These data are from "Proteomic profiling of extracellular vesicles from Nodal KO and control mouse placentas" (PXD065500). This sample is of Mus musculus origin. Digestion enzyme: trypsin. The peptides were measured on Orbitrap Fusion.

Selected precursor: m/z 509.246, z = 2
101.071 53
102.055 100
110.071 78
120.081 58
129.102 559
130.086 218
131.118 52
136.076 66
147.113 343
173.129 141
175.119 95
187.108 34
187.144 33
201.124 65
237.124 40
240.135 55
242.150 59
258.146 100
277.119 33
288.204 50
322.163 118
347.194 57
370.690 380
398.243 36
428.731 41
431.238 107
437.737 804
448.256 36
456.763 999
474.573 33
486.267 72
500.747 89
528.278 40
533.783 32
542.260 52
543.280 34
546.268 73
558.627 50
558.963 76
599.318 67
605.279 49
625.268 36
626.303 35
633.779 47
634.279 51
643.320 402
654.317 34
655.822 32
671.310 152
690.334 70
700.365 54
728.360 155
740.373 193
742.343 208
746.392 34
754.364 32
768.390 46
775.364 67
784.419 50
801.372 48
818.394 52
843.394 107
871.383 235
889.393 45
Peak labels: 129.102 is y1-H2O+, 147.113 is y1+, 871.383 is b8+, 130.086 is y1-NH3+, 742.343 is b7+, 671.310 is b6+, 843.394 is a8+, 258.146 is y2-H2O+, 102.055 is immonium E, 500.747 is precursor-NH3++, 347.194 is y3+, 101.071 is a1+, 528.278 is y5-H2O+
Best hit: QDDIAQAEK
How sure: good
Modified residues: none
Calculated monoisotopic mass: 1016.4775 Da
Bond coverage: 3 of 8
Species: Mus musculus
Order not shown by the fragments: Q1-Q6